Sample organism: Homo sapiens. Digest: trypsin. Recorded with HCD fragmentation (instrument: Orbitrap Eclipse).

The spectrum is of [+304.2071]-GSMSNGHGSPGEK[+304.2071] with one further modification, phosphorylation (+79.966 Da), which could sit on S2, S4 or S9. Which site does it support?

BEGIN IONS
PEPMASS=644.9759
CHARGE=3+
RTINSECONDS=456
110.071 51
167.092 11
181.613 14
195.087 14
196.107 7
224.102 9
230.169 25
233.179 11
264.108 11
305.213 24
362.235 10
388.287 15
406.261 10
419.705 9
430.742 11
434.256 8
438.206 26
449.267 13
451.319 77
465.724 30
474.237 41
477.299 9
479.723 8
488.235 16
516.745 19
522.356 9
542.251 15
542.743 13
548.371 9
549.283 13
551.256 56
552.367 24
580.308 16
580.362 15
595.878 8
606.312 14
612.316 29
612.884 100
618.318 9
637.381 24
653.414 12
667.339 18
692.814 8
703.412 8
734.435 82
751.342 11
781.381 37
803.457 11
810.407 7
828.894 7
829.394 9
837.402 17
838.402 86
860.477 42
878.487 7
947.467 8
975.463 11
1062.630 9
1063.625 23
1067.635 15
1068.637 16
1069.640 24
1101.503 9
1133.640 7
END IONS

The ion evidence from b8^2 at 516.745, b5 at 781.381 and b6 at 838.402 matches a modified S9 and not a modification on S4. S9 accounts for b8^2 at 516.745, b5 at 781.381 and b6 at 838.402, which S2 cannot do. It sits on S9: [+304.2071]-GSMSNGHGS[+79.9663]PGEK[+304.2071].

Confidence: 99%
Assignments: 838.402 [b6], 734.435 [y4], 451.319 [y1], 551.256 [b9-H3PO4^2], 110.071 [immonium H], 860.477 [y6-H3PO4], 781.381 [b5], 612.316 [p-H3PO4^3], 637.381 [y3], 305.213 [cleaved tag], 516.745 [b8^2], 667.339 [b4], 488.235 [b7^2], 580.308 [b3], 580.362 [y2], 195.087 [internal-GH], 449.267 [b2], 803.457 [y5-H3PO4], 167.092 [internal-GH-CO], 430.742 [y6-H3PO4^2], 975.463 [b7], 362.235 [b1], 1101.503 [b9-H3PO4], 692.814 [b12-H3PO4^2], 947.467 [a7], 810.407 [a6]